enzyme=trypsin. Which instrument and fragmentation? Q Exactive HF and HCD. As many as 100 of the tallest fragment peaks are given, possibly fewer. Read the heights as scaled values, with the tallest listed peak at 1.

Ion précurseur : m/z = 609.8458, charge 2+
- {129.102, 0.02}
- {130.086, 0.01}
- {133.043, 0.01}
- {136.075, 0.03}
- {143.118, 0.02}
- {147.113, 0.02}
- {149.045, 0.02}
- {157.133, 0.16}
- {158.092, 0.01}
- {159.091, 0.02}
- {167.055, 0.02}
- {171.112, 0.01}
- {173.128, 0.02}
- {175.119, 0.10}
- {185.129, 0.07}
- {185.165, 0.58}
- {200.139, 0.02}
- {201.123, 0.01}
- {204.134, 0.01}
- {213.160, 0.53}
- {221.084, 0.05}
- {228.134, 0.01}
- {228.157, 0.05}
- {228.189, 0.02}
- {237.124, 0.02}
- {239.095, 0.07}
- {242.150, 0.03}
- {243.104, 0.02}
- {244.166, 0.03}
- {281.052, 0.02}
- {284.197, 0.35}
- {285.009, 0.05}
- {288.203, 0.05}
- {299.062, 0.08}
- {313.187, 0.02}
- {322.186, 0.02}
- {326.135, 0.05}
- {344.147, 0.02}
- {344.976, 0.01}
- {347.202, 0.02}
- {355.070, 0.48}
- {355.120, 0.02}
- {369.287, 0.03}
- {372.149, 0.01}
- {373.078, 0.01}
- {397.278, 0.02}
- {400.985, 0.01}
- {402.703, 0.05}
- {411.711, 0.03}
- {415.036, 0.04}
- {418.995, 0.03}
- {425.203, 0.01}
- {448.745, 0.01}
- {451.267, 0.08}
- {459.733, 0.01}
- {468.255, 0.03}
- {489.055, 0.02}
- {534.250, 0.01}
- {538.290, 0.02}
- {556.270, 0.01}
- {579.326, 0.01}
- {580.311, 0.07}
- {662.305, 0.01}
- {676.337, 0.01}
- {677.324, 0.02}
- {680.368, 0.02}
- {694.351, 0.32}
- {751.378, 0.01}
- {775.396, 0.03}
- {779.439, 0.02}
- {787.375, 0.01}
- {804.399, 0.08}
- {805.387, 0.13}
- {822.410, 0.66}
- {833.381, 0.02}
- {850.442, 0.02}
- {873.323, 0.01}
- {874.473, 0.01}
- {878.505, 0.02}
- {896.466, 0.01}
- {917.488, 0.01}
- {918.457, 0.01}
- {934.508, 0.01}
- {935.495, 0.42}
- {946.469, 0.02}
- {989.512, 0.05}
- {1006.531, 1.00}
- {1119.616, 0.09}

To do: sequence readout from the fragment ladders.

Neutral mass 1217.677 Da (precursor m/z 609.8458, 2+).

y ladder, starting at 19.018 for water plus a proton, read from the C-terminus:
y1 175.119: +156.101 = R
y2 288.203: +113.084 = L/I
y3 451.267: +163.064 = Y
y4 580.311: +129.044 = E
y5 694.351: +114.040 = N
y6 822.410: +128.059 = Q
y7 935.495: +113.085 = L/I
y8 1006.531: +71.036 = A
y9 1119.616: +113.085 = L/I
The whole peptide (MH+) lies 99.07 above the last y ion, matching V

b ions read from the N-terminal end; the starting point is a proton (1.007):
b2 213.160: +212.153 = possibly L/I + V (order not shown)
b3 284.197: +71.037 = A
b4 397.278: +113.081 = L/I

Calculated mass 1217.677 Da; matched peptide VLAIQNEYLR. Note that the steps do not separate L from I.

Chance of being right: 99%
Matched peaks: y1 at 175.119, y2 at 288.203, y3 at 451.267, y4 at 580.311, y5 at 694.351, y6 at 822.410, y6^2 at 411.711, y7 at 935.495, y7^2 at 468.255, y8 at 1006.531, y9 at 1119.616, b2 at 213.160, b3 at 284.197, b4 at 397.278, y1-NH3 at 158.092, y5-H2O at 676.337, y5-NH3 at 677.324, y6-H2O at 804.399, y6-NH3 at 805.387, y6-H2O^2 at 402.703, y7-H2O at 917.488, y7-NH3^2 at 459.733, y8-NH3 at 989.512, a2 at 185.165, a4 at 369.287, int(LA-CO) at 157.133, int(LA) at 185.129, int(IQ) at 242.150, int(AIQ) at 313.187, int(QNE) at 372.149, immonium Y at 136.075